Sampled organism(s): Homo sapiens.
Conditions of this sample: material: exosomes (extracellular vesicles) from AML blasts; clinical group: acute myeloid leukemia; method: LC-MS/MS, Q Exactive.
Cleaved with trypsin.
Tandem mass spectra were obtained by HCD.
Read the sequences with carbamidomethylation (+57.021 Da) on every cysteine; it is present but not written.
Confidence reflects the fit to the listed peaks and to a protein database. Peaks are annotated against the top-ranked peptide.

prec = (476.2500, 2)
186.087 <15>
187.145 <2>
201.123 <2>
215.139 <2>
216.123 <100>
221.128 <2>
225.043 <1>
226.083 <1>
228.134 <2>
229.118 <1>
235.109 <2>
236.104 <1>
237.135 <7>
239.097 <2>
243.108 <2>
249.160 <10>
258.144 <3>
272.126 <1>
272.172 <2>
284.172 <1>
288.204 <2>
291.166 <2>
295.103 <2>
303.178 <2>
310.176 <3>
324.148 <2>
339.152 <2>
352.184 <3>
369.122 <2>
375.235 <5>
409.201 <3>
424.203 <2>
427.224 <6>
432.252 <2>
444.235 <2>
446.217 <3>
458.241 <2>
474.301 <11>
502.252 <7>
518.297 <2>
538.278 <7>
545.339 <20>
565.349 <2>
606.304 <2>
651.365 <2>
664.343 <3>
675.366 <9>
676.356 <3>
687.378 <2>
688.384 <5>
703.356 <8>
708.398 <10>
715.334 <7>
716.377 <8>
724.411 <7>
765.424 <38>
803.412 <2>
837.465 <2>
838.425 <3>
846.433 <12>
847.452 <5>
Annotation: 288.204 [y2+] | 375.235 [y3+] | 474.301 [y4+] | 545.339 [y5+] | 708.398 [y6+] | 765.424 [y7+] | 186.087 [b2+] | 243.108 [b3+] | 226.083 [b3-NH3+] | 258.144 [internal AVS]
Rank 1: NAGYAVSLR picked at isotope +1 70% / N(deam)AGYAVSLR 20%
Deamidation and a 13C precursor both add about 1 Da.
Measured neutral mass: 950.485 Da (M+1 peak)